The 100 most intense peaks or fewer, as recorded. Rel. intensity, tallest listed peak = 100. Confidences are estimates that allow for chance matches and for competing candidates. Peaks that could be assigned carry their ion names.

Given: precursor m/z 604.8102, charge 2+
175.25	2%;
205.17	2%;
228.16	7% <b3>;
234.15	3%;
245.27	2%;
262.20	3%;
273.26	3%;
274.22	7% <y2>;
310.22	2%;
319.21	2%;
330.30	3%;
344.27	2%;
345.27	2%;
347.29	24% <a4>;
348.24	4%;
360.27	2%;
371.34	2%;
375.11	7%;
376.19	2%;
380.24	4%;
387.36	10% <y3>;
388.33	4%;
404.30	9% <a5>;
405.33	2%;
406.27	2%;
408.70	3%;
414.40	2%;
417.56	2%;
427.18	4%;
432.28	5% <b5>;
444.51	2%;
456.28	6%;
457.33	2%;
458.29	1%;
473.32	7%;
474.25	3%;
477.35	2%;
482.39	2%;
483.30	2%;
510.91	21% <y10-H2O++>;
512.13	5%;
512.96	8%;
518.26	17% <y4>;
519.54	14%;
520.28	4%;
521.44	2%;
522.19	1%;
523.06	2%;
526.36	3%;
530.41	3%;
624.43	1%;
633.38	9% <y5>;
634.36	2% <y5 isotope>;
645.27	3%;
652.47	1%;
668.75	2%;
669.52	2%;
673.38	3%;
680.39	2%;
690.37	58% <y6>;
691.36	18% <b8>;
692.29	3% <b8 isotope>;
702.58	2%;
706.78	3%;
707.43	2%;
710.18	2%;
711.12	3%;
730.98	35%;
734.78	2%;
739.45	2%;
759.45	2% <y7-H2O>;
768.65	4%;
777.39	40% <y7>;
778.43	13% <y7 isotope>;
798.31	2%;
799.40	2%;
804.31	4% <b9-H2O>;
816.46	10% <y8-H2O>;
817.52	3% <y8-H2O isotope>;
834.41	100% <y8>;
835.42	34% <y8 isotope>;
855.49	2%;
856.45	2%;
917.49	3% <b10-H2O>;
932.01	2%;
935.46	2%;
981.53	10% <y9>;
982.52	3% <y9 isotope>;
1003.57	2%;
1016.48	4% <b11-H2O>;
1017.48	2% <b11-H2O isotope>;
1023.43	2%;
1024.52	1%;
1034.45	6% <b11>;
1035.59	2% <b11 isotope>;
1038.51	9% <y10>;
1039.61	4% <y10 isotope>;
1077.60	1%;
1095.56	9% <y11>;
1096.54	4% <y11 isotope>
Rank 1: LGGFGSGDMLVR
How sure: 0.99
Formula: C52H85N15O16S
Precursor error: +3.2 ppm
Backbone bonds with an ion: 11 of 11
Species: Bdellovibrio bacteriovorus

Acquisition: The sample: organism: Bdellovibrio bacteriovorus; material: cells; extract: sucrose gradient top fraction (soluble cytosolic proteins); method: LTQ Orbitrap Velos, CID, 120 min stepped gradient. The proteins had been digested by trypsin. Fragmentation was done with CID. Low-resolution MS/MS; allow 0.5 m/z on fragment masses.